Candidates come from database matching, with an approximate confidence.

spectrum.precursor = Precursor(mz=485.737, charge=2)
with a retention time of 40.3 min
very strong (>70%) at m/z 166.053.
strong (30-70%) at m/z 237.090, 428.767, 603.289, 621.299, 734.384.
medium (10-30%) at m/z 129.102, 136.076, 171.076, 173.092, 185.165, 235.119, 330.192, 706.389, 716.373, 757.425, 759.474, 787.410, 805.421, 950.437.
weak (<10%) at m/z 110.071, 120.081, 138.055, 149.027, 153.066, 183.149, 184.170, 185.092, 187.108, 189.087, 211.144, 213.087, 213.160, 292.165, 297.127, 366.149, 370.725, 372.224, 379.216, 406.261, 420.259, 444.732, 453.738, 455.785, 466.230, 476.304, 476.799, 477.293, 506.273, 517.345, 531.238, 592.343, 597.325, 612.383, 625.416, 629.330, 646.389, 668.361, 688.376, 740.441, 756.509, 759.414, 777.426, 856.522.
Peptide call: HPLSADIAM[Oxidation], firm, 99%
Molecular formula: C41H67N11O14S | Calculated mass: 969.4590 Da | Intensity explained: 58% | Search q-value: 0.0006 | Protein: B-cell lymphoma 3 protein (BCL3, P20749) | Order not fixed by the main ion series: H1-P2, L3-A5
Annotation:
m/z 110.071: imm H
m/z 166.053: y1+
m/z 173.092: y2-CH4SO+
m/z 183.149: int PL-CO
m/z 211.144: int PL
m/z 235.119: b2+
m/z 237.090: y2+
m/z 330.192: b3-H2O+
m/z 453.738: p-CH4SO++
m/z 506.273: b5+
m/z 597.325: int PLSADI
m/z 603.289: b6-H2O+
m/z 621.299: b6+
m/z 706.389: a7+
m/z 716.373: b7-H2O+
m/z 734.384: b7+
m/z 777.426: a8+
m/z 787.410: b8-H2O+
m/z 805.421: b8+

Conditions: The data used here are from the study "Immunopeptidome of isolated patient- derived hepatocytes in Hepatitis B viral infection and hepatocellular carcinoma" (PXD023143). The sample comes from Homo sapiens. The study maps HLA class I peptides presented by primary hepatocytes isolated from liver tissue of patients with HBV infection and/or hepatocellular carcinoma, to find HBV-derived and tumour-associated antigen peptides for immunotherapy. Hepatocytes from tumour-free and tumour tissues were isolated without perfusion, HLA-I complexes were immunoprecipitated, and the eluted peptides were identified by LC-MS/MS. The sample: extract: HLA-I bound peptides (immunoprecipitation). The experiment did not involve protease digestion of the sample. Fragment spectra were generated by HCD and measured on Orbitrap Fusion Lumos.